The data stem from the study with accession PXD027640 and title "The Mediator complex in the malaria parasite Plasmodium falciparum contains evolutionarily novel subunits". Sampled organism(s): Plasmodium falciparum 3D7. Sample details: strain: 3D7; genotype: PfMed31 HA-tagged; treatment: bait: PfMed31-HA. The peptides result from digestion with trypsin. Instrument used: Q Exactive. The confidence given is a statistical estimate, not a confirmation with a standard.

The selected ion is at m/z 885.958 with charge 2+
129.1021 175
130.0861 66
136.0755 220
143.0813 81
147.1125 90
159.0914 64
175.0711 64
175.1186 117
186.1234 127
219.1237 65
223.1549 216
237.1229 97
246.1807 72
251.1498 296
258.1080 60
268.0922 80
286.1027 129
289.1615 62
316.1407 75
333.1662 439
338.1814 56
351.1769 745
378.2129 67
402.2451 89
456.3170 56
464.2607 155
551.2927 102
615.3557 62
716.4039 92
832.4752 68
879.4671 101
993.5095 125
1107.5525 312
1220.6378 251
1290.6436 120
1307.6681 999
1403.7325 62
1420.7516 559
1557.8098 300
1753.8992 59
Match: NVHLSLNNYTNVLNR
Confidence in the match: fairly confident, 90%
Could also be: none found
Molecular formula: C76H123N25O24
Theoretical neutral mass: 1769.9173 Da
Explained intensity: 80%
Cleavages seen: 12 of 14
Neutral mass: 1769.901 Da
Order taken from the database: N1-V2, N11-V12
Peak labels:
129.1021 175 unknown
130.0861 66 unknown
136.0755 220 immonium Y
143.0813 81 unknown
147.1125 90 unknown
159.0914 64 unknown
175.0711 64 unknown
175.1186 117 y(1)
186.1234 127 a(2)
219.1237 65 unknown
223.1549 216 int(HL-28)
237.1229 97 unknown
246.1807 72 unknown
251.1498 296 int(HL)
258.1080 60 unknown
268.0922 80 unknown
286.1027 129 unknown
289.1615 62 y(2)
316.1407 75 unknown
333.1662 439 b(3)-18
338.1814 56 int(HLS)
351.1769 745 b(3)
378.2129 67 unknown
402.2451 89 y(3)
456.3170 56 unknown
464.2607 155 b(4)
551.2927 102 b(5)
615.3557 62 y(5)
716.4039 92 y(6)
832.4752 68 unknown
879.4671 101 y(7)
993.5095 125 y(8)
1107.5525 312 y(9)
1220.6378 251 y(10)
1290.6436 120 y(11)-17
1307.6681 999 y(11)
1403.7325 62 y(12)-17
1420.7516 559 y(12)
1557.8098 300 y(13)
1753.8992 59 unknown